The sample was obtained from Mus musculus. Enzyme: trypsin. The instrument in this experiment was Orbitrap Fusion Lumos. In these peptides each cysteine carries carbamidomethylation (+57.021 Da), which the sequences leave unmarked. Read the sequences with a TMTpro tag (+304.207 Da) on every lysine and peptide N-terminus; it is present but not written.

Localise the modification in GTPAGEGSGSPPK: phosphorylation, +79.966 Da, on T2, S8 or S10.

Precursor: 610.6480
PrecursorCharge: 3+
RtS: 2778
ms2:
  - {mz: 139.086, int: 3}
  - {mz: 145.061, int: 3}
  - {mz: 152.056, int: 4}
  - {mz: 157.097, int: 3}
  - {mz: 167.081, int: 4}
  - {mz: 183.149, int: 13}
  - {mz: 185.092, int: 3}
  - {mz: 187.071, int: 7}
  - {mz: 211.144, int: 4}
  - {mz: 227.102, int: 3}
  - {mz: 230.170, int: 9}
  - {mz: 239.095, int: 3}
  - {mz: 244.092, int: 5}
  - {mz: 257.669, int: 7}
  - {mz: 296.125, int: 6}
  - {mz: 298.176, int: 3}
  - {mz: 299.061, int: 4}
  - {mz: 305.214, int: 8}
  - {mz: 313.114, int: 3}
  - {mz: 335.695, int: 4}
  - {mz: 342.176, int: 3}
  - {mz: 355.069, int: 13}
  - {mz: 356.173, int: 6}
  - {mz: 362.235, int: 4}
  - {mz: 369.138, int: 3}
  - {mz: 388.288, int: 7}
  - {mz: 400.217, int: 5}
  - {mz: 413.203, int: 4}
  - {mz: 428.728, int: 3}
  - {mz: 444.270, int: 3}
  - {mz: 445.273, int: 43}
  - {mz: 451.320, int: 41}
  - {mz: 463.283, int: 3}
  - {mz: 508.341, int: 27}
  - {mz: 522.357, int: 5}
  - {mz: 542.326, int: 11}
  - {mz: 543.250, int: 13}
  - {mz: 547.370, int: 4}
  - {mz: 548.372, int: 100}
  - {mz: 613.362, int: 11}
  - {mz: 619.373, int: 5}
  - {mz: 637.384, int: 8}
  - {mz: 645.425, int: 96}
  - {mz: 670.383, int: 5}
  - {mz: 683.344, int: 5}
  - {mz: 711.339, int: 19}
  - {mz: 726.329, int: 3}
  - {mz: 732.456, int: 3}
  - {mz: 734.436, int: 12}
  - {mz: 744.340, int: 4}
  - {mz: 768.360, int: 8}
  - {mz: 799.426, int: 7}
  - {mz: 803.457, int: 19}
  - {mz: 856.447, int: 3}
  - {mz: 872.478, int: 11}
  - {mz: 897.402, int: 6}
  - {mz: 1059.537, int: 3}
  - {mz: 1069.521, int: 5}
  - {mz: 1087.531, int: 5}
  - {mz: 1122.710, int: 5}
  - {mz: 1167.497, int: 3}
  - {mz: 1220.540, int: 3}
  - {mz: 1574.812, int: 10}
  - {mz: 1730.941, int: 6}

GT[Phospho]PAGEGSGSPPK, with T2 as the site. Ion(s) b2 at 543.250, b4 at 711.339 and b5 at 768.360: match for T2, no match for S8. Modification at T2 explains b2 at 543.250, b4 at 711.339 and b5 at 768.360; modification at S10 does not.

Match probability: 99%
Explained peaks:
* 145.06 = internal GS
* 157.10 = internal SP-CO
* 167.08 = internal SP-H2O
* 185.09 = internal SP
* 187.07 = internal GE
* 244.09 = internal GEG
* 305.21 = intact tag
* 362.24 = b1
* 445.27 = b2-H3PO4
* 451.32 = y1
* 542.33 = b3-H3PO4
* 543.25 = b2
* 548.37 = y2
* 613.36 = b4-H3PO4
* 645.43 = y3
* 670.38 = b5-H3PO4
* 683.34 = a4
* 711.34 = b4
* 732.46 = y4
* 768.36 = b5
* 799.43 = b6-H3PO4
* 856.45 = b7-H3PO4
* 897.40 = b6
* 1087.53 = b10-H3PO4
* 1167.50 = b10-H2O